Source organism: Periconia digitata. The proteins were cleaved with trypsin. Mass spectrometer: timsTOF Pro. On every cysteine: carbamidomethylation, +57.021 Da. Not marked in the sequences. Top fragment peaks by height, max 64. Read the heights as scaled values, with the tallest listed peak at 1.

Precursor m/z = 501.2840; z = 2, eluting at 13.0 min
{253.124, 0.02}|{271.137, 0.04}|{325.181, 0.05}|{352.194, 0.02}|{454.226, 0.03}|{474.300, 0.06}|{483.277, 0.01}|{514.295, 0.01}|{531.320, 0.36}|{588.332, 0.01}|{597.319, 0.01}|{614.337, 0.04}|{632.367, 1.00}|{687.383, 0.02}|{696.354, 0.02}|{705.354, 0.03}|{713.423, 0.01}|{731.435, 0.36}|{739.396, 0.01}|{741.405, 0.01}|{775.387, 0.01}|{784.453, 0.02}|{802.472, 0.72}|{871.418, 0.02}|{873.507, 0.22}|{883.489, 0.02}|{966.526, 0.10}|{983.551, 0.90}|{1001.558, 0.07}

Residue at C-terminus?
The residue is arginine (R).

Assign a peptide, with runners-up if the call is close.
QAAVTGSVIR
Estimated probability: 99%

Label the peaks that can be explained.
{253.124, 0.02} [b3-H2O+]|{271.137, 0.04} [b3+]|{325.181, 0.05} [?]|{352.194, 0.02} [b4-H2O+]|{454.226, 0.03} [b5-NH3+]|{474.300, 0.06} [y4+]|{483.277, 0.01} [?]|{514.295, 0.01} [y5-NH3+]|{531.320, 0.36} [y5+]|{588.332, 0.01} [?]|{597.319, 0.01} [?]|{614.337, 0.04} [?]|{632.367, 1.00} [y6+]|{687.383, 0.02} [?]|{696.354, 0.02} [?]|{705.354, 0.03} [?]|{713.423, 0.01} [y7-H2O+]|{731.435, 0.36} [y7+]|{739.396, 0.01} [?]|{741.405, 0.01} [?]|{775.387, 0.01} [?]|{784.453, 0.02} [y8-H2O+]|{802.472, 0.72} [y8+]|{871.418, 0.02} [?]|{873.507, 0.22} [y9+]|{883.489, 0.02} [?]|{966.526, 0.10} [?]|{983.551, 0.90} [?]|{1001.558, 0.07} [precursor+]

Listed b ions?
b3.

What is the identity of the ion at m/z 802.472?
m/z 802.472, ion y8+, the last 8 residues (AVTGSVIR), charge 1+.

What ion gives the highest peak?
Assignment for m/z 632.367: y6+, i.e. the last 6 residues (TGSVIR), charge 1+.